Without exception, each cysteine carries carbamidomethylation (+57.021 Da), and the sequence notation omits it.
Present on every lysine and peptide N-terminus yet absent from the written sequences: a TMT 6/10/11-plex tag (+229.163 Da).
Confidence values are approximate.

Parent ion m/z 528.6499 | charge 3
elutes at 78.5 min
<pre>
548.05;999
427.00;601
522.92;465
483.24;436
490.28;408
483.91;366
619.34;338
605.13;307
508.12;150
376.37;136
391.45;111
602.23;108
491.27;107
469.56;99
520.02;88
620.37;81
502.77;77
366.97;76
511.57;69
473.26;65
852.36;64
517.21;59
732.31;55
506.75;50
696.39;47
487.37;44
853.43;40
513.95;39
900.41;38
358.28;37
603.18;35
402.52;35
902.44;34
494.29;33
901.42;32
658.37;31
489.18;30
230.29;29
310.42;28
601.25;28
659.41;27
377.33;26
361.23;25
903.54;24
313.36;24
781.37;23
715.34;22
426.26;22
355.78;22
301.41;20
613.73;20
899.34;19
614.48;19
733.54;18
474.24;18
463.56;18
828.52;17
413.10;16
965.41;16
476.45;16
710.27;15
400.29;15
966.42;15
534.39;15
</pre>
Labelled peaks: 376.37 = y1 +K, 490.28 = y2 +N, 619.34 = y3 +E, 732.31 = y4 +L, 494.29 = y7^2 +LAA, 781.37 = b5, 391.45 = b5^2, 852.36 = b6 +A, 427.00 = b6^2, 483.24 = b7^2 +L, 548.05 = b8^2 +E, 605.13 = b9^2 +N, 473.26 = y2-17, 602.23 = y3-17, 715.34 = y4-17, 522.92 = p-18^3, 377.33 = y1 isotope, 474.24 = y2-17 isotope, 491.27 = y2 isotope, 603.18 = y3-17 isotope, 620.37 = y3 isotope, 853.43 = b6 isotope
Candidate: HMVLAALENK (0.99)
Monoisotopic mass: 1582.9271 Da
Mass error: +0.5 ppm
Explained intensity: 71%
Backbone bonds with an ion: 6 of 9
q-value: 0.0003
Protein: N-alpha-acetyltransferase 10 (Naa10, Q9QY36)
Protein positions: 170-179
Measured neutral mass: 1582.928 Da
Order not shown by the fragments: H1-V3, L4-A5

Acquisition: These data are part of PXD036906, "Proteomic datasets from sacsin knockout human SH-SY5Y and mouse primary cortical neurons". Species of origin: Mus musculus. Digestion was done with trypsin. Dissociation method: CID. Fragment tolerance: 0.5 m/z.